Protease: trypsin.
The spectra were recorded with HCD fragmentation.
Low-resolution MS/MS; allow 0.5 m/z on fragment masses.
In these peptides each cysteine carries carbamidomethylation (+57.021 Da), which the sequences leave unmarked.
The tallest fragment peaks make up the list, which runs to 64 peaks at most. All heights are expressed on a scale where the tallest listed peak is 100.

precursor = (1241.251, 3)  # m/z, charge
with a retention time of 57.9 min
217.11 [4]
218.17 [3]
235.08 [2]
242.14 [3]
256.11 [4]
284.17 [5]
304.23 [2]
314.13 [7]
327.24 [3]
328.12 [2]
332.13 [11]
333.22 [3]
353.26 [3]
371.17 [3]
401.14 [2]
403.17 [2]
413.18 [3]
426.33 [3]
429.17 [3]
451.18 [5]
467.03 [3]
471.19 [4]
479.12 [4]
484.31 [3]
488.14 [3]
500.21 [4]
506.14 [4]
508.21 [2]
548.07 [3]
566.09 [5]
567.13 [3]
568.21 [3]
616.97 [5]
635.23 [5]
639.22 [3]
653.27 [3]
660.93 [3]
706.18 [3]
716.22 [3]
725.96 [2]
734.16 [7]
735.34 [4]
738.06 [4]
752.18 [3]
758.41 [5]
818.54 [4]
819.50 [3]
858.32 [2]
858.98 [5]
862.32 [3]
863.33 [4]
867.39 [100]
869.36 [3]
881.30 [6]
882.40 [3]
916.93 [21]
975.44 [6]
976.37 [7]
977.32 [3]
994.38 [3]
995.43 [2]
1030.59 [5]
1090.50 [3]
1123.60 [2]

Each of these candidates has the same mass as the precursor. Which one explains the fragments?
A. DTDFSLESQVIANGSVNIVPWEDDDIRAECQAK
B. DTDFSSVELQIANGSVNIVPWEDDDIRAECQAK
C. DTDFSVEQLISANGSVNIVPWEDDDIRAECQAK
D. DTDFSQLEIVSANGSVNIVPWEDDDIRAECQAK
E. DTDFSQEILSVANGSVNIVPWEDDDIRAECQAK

It is B, DTDFSSVELQIANGSVNIVPWEDDDIRAECQAK.

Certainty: 0.99
Annotation: {"217.11": "b2", "332.13": "b3", "479.12": "b4", "506.14": "y4", "566.09": "b5", "653.27": "b6", "706.18": "y6", "752.18": "b7", "862.32": "y7", "863.33": "b8-H2O", "867.39": "y23³⁺", "881.30": "b8", "882.40": "b8+i", "975.44": "y8", "976.37": "b9-H2O", "977.32": "b9-H2O+i", "994.38": "b9", "1090.50": "y9"}